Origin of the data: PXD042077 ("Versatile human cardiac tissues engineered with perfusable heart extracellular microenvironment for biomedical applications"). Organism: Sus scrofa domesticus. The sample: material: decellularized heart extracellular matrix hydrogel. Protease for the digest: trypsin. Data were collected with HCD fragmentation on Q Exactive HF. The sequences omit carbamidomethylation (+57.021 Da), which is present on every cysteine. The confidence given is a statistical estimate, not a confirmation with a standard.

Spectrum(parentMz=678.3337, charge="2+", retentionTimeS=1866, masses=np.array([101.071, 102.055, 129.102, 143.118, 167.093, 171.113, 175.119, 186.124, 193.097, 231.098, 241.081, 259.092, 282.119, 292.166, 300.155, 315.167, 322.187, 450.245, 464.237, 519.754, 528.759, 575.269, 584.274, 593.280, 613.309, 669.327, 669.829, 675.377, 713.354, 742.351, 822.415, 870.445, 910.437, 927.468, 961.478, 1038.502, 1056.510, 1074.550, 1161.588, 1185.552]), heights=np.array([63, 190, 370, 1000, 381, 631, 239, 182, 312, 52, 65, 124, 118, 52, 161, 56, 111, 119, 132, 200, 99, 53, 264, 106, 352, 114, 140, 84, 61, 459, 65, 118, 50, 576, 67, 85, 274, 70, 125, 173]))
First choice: GLEEGKEYQFR (99%)
Modified residues: none | Mass error: +0.8 ppm | Matched intensity: 78% | Residues the ladder does not order: G1-L2
Matched peaks:
175.119,y1 +R
322.187,y2 +F
450.245,y3 +Q
613.309,y4 +Y
742.351,y5 +E
870.445,y6 +K
927.468,y7 +G
464.237,y7^2+
1056.510,y8 +E
528.759,y8^2+
1185.552,y9 +E
593.280,y9^2+
171.113,b2 +GL
300.155,b3 +E
910.437,y7-NH3
1038.502,y8-H2O
519.754,y8-H2O^2+
584.274,y9-H2O^2+
143.118,a2
669.327,prec-H2O^2+
186.124,int(GK)
231.098,int(EE-CO)
241.081,int(EE-H2O)
259.092,int(EE)
315.167,int(EGK)
101.071,imm Q
102.055,imm E
669.829,prec-H2O^2+ M+1